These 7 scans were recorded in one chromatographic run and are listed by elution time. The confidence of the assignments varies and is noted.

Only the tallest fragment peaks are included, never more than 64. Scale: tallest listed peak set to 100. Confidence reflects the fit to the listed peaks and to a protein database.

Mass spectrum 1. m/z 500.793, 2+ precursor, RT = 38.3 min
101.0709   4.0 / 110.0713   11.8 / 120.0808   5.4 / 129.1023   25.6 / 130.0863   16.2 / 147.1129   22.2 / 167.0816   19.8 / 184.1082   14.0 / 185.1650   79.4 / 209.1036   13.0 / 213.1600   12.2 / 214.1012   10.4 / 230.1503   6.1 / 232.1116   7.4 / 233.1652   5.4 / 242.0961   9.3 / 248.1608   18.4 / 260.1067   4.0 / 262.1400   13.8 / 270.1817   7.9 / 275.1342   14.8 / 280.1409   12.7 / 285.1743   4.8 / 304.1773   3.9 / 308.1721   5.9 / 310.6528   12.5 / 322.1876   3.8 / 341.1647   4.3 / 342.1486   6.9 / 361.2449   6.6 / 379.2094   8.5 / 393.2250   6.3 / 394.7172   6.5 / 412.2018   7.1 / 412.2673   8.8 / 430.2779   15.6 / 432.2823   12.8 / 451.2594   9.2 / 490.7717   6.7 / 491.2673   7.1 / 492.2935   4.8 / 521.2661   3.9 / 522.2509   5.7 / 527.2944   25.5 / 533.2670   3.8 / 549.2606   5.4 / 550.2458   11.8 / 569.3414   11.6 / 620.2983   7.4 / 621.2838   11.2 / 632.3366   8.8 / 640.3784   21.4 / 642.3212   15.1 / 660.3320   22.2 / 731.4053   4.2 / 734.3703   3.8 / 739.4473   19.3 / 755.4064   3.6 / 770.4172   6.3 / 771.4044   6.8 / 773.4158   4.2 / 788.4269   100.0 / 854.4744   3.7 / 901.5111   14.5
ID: VIGVVRN(+0.98)DK
Match confidence: 99%
Peak assignments: 129.1023 -> y1-H2O+, 130.0863 -> y1-NH3+, 147.1129 -> y1+, 185.1650 -> a2+, 213.1600 -> b2+, 262.1400 -> y2+, 270.1817 -> b3+, 394.7172 -> y7++, 412.2673 -> internal GVVR, 451.2594 -> y8++, 533.2670 -> y4+, 632.3366 -> y5+, 731.4053 -> y6+, 739.4473 -> b7+, 770.4172 -> y7-H2O+, 771.4044 -> y7-NH3+, 788.4269 -> y7+, 854.4744 -> b8+, 901.5111 -> y8+

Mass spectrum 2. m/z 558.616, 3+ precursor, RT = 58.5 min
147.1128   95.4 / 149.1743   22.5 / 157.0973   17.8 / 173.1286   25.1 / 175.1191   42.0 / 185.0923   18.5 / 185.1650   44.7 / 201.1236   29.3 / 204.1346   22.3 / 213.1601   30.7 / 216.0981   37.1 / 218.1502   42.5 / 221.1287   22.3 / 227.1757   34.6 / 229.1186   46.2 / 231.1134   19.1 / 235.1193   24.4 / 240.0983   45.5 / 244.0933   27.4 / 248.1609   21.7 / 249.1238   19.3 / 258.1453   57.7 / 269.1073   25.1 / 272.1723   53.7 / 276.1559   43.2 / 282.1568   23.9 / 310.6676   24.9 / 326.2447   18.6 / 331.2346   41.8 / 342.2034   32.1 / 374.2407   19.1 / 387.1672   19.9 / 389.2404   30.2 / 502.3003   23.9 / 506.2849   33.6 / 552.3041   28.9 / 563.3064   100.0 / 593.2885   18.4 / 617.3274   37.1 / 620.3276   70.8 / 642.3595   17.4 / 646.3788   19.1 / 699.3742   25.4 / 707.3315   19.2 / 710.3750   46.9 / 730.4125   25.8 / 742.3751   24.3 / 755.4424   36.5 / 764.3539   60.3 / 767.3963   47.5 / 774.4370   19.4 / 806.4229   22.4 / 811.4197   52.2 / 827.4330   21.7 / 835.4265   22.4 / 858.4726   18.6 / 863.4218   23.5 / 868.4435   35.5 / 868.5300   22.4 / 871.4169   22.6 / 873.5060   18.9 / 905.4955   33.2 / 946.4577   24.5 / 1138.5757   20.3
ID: APH(+57.02)MVGGGVTFGPHPR
Match confidence: 50%
Lower-ranked matches: APHMVGGGVTFGPH(+57.02)PR (15%); something unlisted (35%)
The site of the modification is ambiguous.
Peak assignments (first sequence): 175.1191 -> y1+, 258.1453 -> internal GVT, 272.1723 -> y2+, 282.1568 -> y5++, 506.2849 -> y4+, 563.3064 -> y5+, 593.2885 -> b5+, 707.3315 -> b7+, 710.3750 -> y6+, 764.3539 -> b8+, 811.4197 -> y7+, 835.4265 -> a9+, 863.4218 -> b9+, 946.4577 -> b10-H2O+

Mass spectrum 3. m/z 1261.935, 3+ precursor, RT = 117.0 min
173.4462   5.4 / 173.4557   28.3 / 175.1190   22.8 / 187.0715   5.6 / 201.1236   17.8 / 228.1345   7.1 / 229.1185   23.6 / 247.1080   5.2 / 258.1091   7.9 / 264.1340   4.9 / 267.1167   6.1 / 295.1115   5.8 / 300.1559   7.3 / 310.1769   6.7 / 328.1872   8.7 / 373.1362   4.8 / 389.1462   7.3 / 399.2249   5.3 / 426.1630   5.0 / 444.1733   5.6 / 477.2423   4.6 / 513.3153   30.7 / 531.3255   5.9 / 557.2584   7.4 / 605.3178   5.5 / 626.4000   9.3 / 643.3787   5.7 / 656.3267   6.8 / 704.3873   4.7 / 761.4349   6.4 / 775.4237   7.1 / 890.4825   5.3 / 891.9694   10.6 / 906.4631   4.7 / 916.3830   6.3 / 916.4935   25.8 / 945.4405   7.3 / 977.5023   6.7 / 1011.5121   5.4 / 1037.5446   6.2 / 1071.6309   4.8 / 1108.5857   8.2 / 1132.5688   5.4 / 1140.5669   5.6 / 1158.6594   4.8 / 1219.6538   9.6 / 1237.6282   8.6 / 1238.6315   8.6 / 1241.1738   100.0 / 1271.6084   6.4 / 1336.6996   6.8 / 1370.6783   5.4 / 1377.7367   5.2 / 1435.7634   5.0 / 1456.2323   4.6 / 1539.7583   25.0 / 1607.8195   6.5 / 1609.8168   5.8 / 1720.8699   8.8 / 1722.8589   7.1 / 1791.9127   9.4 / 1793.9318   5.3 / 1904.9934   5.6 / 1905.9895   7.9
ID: EVVAGQEC(+57.02)GLGVENFN(+0.98)DIKDGDVVEAFEMVEVKR isolated at M+1
Match confidence: 40%
Lower-ranked matches: EVVAGQEC(+57.02)GLGVEN(+0.98)FNDIKDGDVVEAFEMVEVKR isolated at M+1 (40%); something unlisted (20%)
Peak assignments (first sequence): 175.1190 -> y1+, 201.1236 -> a2+, 228.1345 -> internal VAG, 229.1185 -> b2+, 300.1559 -> internal VEA, 310.1769 -> b3-H2O+, 328.1872 -> b3+, 399.2249 -> b4+, 513.3153 -> y4-H2O+, 531.3255 -> y4+, 761.4349 -> y6+, 890.4825 -> y7+, 1037.5446 -> y8+, 1108.5857 -> y9+, 1237.6282 -> y10+, 1238.6315 -> y10+ isotope, 1336.6996 -> y11+, 1370.6783 -> y24++, 1435.7634 -> y12+, 1607.8195 -> y14+, 1722.8589 -> y15+

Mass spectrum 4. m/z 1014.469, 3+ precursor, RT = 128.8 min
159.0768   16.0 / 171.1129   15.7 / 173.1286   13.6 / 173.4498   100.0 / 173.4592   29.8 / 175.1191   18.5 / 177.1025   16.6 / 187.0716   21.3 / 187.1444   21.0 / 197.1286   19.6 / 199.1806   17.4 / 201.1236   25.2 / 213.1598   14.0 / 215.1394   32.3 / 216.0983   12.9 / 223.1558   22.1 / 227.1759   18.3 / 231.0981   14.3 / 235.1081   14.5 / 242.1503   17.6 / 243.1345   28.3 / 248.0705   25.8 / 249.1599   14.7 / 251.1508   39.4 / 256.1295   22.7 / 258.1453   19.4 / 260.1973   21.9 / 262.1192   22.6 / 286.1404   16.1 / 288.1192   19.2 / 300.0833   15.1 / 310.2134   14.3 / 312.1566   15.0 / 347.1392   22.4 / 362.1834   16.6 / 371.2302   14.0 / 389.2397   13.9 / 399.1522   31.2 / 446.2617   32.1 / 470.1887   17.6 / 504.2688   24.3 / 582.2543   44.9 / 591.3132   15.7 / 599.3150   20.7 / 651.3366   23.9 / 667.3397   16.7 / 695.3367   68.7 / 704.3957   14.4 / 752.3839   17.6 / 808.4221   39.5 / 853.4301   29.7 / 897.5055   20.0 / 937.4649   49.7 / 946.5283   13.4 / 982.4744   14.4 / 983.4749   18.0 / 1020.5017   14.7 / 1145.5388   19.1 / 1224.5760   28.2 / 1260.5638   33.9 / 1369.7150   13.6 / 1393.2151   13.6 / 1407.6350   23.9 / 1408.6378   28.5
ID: HLESDILETEGFNFFDYETTFDEIK isolated at M+2
Match confidence: 95%
Peak assignments: 223.1558 -> a2+, 251.1508 -> b2+, 260.1973 -> y2+, 288.1192 -> internal TEG, 362.1834 -> b3-H2O+, 371.2302 -> y3-H2O+, 389.2397 -> y3+, 504.2688 -> y4+, 582.2543 -> b5+, 651.3366 -> y5+, 667.3397 -> a6+, 695.3367 -> b6+, 752.3839 -> y6+, 808.4221 -> b7+, 853.4301 -> y7+, 937.4649 -> b8+, 982.4744 -> y8+, 983.4749 -> y8+ isotope, 1020.5017 -> b9-H2O+, 1145.5388 -> y9+, 1224.5760 -> b11+, 1260.5638 -> y10+, 1407.6350 -> y11+, 1408.6378 -> y11+ isotope

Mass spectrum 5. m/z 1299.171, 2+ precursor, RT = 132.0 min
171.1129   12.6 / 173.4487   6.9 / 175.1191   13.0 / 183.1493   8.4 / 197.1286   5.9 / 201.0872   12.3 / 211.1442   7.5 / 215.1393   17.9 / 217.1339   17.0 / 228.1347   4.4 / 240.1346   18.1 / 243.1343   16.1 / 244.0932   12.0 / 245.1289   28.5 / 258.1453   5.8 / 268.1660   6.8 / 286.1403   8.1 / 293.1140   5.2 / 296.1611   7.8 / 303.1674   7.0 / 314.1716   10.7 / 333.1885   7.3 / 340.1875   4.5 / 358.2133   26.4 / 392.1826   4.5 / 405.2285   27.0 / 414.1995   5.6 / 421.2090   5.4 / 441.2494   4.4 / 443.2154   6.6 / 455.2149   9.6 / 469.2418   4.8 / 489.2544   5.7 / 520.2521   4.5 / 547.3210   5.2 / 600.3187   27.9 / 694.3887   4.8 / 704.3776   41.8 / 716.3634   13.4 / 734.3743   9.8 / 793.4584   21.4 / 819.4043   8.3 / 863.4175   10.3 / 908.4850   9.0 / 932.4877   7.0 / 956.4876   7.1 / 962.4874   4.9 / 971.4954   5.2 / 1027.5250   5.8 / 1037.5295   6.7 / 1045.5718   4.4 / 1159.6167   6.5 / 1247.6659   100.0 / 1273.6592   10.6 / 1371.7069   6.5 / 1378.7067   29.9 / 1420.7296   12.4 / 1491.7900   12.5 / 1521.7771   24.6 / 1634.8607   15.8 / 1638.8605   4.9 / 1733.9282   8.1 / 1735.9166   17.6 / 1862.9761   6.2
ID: ELAEKYEVITFNNLLDAIDMVR isolated at M+1
Match confidence: 99%
Peak assignments: 175.1191 -> y1+, 215.1393 -> a2+, 243.1343 -> b2+, 296.1611 -> b3-H2O+, 314.1716 -> b3+, 392.1826 -> internal YEV, 405.2285 -> y3+, 421.2090 -> internal EKY, 443.2154 -> b4+, 520.2521 -> y4+, 704.3776 -> y6+, 716.3634 -> b6-H2O+, 734.3743 -> b6+, 819.4043 -> y7+, 863.4175 -> b7+, 932.4877 -> y8+, 962.4874 -> b8+, 1045.5718 -> y9+, 1159.6167 -> y10+, 1273.6592 -> y11+, 1420.7296 -> y12+, 1521.7771 -> y13+, 1634.8607 -> y14+, 1733.9282 -> y15+, 1862.9761 -> y16+

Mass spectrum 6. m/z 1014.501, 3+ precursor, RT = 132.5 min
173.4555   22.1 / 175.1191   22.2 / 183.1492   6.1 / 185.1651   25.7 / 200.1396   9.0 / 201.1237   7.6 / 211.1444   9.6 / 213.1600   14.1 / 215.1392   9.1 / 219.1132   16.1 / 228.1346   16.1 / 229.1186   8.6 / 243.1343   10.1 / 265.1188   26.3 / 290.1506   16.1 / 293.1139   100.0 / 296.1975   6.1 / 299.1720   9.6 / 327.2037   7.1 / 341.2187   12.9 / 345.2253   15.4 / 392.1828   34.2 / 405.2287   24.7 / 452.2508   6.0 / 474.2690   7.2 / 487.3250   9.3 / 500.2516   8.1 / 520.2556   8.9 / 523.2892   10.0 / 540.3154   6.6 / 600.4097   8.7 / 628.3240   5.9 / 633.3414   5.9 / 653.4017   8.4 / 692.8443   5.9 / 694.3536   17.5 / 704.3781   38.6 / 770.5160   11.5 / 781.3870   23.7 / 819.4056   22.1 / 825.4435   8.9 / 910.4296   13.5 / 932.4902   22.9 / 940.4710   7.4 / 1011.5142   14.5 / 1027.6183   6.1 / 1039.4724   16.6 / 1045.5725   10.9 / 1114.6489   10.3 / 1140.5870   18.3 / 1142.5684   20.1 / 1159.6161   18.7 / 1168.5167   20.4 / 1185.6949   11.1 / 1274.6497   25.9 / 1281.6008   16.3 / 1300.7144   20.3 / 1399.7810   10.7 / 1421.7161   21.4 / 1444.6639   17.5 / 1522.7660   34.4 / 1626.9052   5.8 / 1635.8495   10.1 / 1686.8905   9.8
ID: QVIQAIENDMIEVIYLEEESGYEGLR isolated at M+1
Match confidence: 99%
Peak assignments: 175.1191 -> y1+, 200.1396 -> a2+, 228.1346 -> b2+, 341.2187 -> b3+, 345.2253 -> y3+, 452.2508 -> b4-NH3+, 474.2690 -> y4+, 523.2892 -> b5-NH3+, 540.3154 -> b5+, 653.4017 -> b6+, 694.3536 -> y6+, 781.3870 -> y7+, 910.4296 -> y8+, 1011.5142 -> b9+, 1039.4724 -> y9+, 1168.5167 -> y10+, 1281.6008 -> y11+, 1444.6639 -> y12+

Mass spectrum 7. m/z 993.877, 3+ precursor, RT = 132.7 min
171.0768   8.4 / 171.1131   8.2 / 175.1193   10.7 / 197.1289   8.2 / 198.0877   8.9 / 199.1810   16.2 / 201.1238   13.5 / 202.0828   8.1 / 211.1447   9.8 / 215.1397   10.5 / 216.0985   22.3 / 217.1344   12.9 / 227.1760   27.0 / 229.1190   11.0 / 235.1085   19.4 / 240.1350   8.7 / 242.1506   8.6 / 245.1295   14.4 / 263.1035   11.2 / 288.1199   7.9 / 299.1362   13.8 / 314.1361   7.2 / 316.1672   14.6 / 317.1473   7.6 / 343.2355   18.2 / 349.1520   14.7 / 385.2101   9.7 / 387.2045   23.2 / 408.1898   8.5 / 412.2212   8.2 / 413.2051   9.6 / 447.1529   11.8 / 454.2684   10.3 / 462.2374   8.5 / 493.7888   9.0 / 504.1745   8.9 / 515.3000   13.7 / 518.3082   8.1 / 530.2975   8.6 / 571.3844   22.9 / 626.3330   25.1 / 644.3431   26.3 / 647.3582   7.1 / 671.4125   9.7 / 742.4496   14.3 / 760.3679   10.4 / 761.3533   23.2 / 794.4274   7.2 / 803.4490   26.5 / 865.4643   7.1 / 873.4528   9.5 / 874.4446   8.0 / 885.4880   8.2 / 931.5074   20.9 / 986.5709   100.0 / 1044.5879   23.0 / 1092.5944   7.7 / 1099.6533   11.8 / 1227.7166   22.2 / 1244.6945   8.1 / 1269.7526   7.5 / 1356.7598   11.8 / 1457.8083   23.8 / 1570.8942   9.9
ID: QSTISNFILGLSFITEGAIPFAAKEPVK isolated at M+1
Match confidence: 90%
Peak assignments: 171.1131 -> internal LG, 197.1289 -> internal PV, 198.0877 -> b2-H2O+, 199.1810 -> internal IL-CO, 201.1238 -> internal IS, 202.0828 -> internal SN, 211.1447 -> internal IP, 215.1397 -> internal TI, 216.0985 -> b2+, 217.1344 -> internal PF-CO, 227.1760 -> internal IL, 235.1085 -> internal SF, 242.1506 -> internal GAI, 245.1295 -> internal PF, 288.1199 -> internal TEG, 299.1362 -> b3-H2O+, 316.1672 -> internal PFA, 317.1473 -> b3+, 343.2355 -> y3+, 349.1520 -> internal SNF, 387.2045 -> internal PFAA, 412.2212 -> b4-H2O+, 413.2051 -> b4-NH3+, 454.2684 -> y4-H2O+, 462.2374 -> internal ISNF, 493.7888 -> y9++, 515.3000 -> internal PFAAK, 644.3431 -> internal PFAAKE, 671.4125 -> y6+, 742.4496 -> y7+, 760.3679 -> b7-H2O+, 761.3533 -> b7-NH3+, 873.4528 -> b8-H2O+, 986.5709 -> y9+, 1044.5879 -> y20++, 1099.6533 -> y10+, 1227.7166 -> y12+, 1356.7598 -> y13+, 1457.8083 -> y14+, 1570.8942 -> y15+

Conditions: Sample origin: Fusobacterium nucleatum subsp. nucleatum ATCC 23726. The sample: strain: ATCC 23726; material: cells; genome: NZ_CP028109.1. For digestion, trypsin was used. The fragmentation method was HCD, and the measurements were made on Orbitrap Fusion.